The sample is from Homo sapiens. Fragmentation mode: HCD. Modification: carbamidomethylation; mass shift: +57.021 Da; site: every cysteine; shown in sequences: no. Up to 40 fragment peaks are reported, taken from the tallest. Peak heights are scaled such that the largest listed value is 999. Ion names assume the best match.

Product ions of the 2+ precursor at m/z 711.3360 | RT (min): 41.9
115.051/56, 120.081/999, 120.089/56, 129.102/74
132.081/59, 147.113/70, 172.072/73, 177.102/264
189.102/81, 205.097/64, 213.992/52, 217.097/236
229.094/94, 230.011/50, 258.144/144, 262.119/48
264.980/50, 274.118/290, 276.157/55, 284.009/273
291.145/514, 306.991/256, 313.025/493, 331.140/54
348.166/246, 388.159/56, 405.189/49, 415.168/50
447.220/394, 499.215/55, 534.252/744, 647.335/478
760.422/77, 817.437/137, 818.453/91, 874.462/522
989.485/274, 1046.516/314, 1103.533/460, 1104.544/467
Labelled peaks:
115.051 b2
120.081 immonium F
129.102 y1-H2O
147.113 y1
172.072 GN internal
177.102 GF-CO internal
205.097 GF internal
258.144 y2-H2O
262.119 b3
276.157 y2
415.168 b6-H2O
447.220 y4
534.252 y5
647.335 y6
760.422 y7
817.437 y8
874.462 y9
989.485 y10
1046.516 y11
1103.533 y12
1104.544 y12 isotope
Peptide: GGFGGGDGGLLSGNEK [0.99]
Precursor mass error: -0.6 ppm | Share of listed intensity explained: 65% | Bond coverage: 13 of 15 | Species: Homo sapiens | Stretches of unproven order: G13-N14